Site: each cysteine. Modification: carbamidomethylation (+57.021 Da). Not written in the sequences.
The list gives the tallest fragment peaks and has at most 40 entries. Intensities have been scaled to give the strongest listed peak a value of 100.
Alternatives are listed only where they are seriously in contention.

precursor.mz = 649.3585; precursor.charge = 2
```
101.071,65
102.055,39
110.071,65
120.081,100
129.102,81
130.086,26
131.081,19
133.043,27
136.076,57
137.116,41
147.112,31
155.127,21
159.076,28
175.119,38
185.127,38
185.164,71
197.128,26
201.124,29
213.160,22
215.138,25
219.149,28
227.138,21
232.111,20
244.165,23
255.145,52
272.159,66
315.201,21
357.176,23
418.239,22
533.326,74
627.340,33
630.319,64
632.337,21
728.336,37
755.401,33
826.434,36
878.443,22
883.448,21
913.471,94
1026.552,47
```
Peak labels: 185.127: y1; 627.340: y6; 755.401: y7; 826.434: y8; 913.471: y9; 1026.552: y10; 159.076: b2; 272.159: b3; 883.448: b10-NH3; 131.081: a2; 244.165: a3; 101.071: imm. Q
Best hit: SAILSAQSAANVR(+10.01)
Confidence: high
Mods: a heavy SILAC label on R13
Calculated mass: 1296.7025 Da
Mass error: -0.1 ppm
Matched intensity: 31%
Taxon: Homo sapiens
Precursor neutral mass: 1296.702 Da

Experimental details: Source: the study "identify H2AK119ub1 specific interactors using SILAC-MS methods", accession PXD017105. Organism(s): Homo sapiens. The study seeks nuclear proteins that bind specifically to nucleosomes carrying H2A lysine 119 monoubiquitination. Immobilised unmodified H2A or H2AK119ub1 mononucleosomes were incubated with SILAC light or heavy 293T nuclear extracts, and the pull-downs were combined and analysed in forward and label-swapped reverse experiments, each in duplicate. Recorded for this sample: strain: HEK293T; material: nuclear extract pull-down; extract: mononucleosome pull-down, in-gel digest; bait: H2AK119ub1 mononucleosome and unmodified H2A mononucleosome mixed. The proteins were cleaved with trypsin. Acquired on Q Exactive with HCD.